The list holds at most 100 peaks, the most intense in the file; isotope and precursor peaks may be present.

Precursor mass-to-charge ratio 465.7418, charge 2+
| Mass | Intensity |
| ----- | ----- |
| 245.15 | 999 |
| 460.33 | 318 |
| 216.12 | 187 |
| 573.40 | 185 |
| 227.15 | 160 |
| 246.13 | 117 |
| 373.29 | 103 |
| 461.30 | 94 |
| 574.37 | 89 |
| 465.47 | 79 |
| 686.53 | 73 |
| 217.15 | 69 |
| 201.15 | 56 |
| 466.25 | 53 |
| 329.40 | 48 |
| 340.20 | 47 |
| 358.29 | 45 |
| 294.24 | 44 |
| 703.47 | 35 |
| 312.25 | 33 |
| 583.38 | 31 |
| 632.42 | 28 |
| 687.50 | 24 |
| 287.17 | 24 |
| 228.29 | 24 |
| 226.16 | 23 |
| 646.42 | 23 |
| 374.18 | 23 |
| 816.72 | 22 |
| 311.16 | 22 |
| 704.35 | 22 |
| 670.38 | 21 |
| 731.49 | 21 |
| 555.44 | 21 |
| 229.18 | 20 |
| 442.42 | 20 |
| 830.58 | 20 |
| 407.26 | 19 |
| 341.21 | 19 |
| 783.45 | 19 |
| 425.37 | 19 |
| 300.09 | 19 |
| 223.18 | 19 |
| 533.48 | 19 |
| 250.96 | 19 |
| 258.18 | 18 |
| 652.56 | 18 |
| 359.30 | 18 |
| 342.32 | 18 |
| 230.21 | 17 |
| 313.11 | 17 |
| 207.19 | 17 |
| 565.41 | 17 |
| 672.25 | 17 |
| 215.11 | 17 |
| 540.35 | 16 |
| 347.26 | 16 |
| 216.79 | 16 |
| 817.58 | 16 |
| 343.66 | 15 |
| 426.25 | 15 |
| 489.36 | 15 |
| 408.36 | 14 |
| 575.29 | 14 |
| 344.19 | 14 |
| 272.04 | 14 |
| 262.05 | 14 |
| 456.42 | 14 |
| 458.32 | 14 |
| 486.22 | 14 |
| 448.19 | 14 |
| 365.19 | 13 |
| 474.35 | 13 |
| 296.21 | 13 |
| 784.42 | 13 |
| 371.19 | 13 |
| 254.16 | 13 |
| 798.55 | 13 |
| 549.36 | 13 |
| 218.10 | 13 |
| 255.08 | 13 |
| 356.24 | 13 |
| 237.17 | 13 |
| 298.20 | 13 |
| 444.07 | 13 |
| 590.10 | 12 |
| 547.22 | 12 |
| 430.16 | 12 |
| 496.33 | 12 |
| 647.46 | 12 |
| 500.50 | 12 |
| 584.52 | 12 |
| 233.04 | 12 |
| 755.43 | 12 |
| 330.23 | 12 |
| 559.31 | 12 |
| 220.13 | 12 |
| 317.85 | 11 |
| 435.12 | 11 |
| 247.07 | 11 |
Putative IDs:
  EDLLSKPE 99%
Mods: none; Formula: C40H67N9O16; Calculated mass: 929.4706 Da; Error: -1.6 ppm; Share of listed intensity explained: 50%; Bonds covered: 3 of 7; Stretches of unproven order: E1-L3, K6-E8
What each peak is: 373.29 is y3, 460.33 is y4, 573.40 is y5, 358.29 is b3, 555.44 is y5-H2O, 340.20 is b3-H2O, 227.15 is b2-H2O or y2-H2O, 245.15 is y2 or b2, 374.18 is y3 iso1, 461.30 is y4 iso1, 574.37 is y5 iso1

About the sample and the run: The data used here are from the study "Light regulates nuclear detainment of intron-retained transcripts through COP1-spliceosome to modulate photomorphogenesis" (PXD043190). The sample was taken from Arabidopsis thaliana. Sample conditions: genotype: DCS4 overexpression (Flag tag); treatment: immunoprecipitation bait DCS4 (Flag tag). Enzyme used for proteolysis: trypsin. Instrument: Orbitrap Fusion; fragmentation: HCD. Low-resolution MS/MS; allow 0.5 m/z on fragment masses.